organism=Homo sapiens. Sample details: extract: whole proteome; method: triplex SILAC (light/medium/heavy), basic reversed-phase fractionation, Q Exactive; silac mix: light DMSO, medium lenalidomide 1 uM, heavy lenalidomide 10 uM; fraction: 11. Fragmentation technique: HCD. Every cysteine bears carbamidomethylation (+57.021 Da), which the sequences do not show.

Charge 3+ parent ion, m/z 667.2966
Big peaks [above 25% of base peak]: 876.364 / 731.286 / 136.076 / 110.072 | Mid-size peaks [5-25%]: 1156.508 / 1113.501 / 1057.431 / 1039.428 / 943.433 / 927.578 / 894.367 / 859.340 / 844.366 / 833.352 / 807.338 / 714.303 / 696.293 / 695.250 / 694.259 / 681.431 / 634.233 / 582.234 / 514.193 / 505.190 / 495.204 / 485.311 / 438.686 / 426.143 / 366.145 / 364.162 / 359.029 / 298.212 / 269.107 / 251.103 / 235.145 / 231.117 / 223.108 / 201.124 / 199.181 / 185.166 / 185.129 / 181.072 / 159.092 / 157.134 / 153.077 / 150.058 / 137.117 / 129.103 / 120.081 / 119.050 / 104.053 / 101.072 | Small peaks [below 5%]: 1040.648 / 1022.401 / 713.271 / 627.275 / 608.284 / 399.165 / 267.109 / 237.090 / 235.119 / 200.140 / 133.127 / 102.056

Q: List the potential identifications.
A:
- [Carbamyl]-HPWDDISYVLPEHMSM, probability 0.99

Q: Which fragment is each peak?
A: 150.058: y1; 237.090: y2; 505.190: y4; 634.233: y5; 731.286: y6; 366.145: y6^2; 844.366: y7; 943.433: y8; 181.072: b1; 694.259: b5; 807.338: b6; 894.367: b7; 1057.431: b8; 1156.508: b9; 713.271: y6-H2O; 876.364: b7-H2O; 438.686: b7-H2O^2; 1039.428: b8-H2O; 153.077: a1; 201.124: int IS; 223.108: int SY-CO; 251.103: int SY; 267.109: int EH; 269.107: int HM; 364.162: int PEH; 399.165: int PWD; 495.204: int PEHM; 514.193: int PWDD; 582.234: int PEHMS; 627.275: int PWDDI; 102.056: imm E; 104.053: imm M; 110.072: imm H; 136.076: imm Y; 159.092: imm W

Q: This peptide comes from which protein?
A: ATP-citrate synthase (ACLY, P53396), residues 1086 to 1101.

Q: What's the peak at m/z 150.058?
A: The peak at m/z 150.058 is the ion y1, which here means the last residue (M), charge 1+.